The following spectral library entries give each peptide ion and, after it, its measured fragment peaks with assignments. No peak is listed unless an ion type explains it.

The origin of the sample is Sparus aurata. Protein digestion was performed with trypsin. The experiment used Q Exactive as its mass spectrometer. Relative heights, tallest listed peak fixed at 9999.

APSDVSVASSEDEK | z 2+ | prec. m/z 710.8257
```
129.102|5492 [y1-H2O]
130.086|3399 [y1-NH3]
141.102|2244 [a2]
147.112|3654 [y1]
169.097|4451 [b2]
228.134|2174 [a3]
258.144|2532 [y2-H2O]
276.155|3369 [y2]
282.108|1887 [internal PSD-H2O]
300.118|3076 [internal PSD]
371.155|4861 [b4]
391.180|2234 [y3]
399.187|1759 [internal PSDV]
675.305|2109 [y13²⁺]
694.289|2330 [y6]
765.324|6921 [y7]
951.422|9999 [y9]
1050.495|3352 [y10]
1252.545|3078 [y12]
```
Estimated probability: 99%

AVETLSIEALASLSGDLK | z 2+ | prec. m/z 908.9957
```
129.102|1454 [y1-H2O]
143.118|6318 [a2]
171.112|6303 [b2]
213.087|4138 [internal ET-H2O]
231.098|1644 [internal ET]
260.196|3960 [y2]
300.155|1527 [b3]
383.191|5419 [b4-H2O]
401.203|3642 [b4]
496.277|3855 [b5-H2O]
514.286|2029 [b5]
519.277|4711 [y5]
583.306|2551 [b6-H2O]
632.358|2663 [y6]
719.394|6620 [y7]
790.428|5917 [y8]
903.512|4575 [y9]
974.550|3535 [y10]
1103.591|9999 [y11]
1216.679|3886 [y12]
1303.713|6513 [y13]
```
Estimated probability: 99%

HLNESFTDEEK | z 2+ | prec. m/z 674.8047
```
102.055|1247 [imm(E)]
110.072|9999 [imm(H)]
129.102|2553 [y1-H2O]
130.086|1876 [y1-NH3]
147.113|2514 [y1]
223.155|5742 [a2]
228.134|560 [internal LN]
251.150|5952 [b2]
258.144|1676 [y2-H2O]
276.155|684 [y2]
347.182|1402 [b3-H2O]
387.187|767 [y3-H2O]
405.197|712 [y3]
494.235|526 [b4]
621.271|743 [y5]
665.798|669 [precursor-H2O²⁺]
768.335|531 [y6]
837.359|471 [y7-H2O]
855.371|809 [y7]
944.403|707 [b8]
1098.455|2925 [y9]
1211.534|1056 [y10]
```
Estimated probability: 99%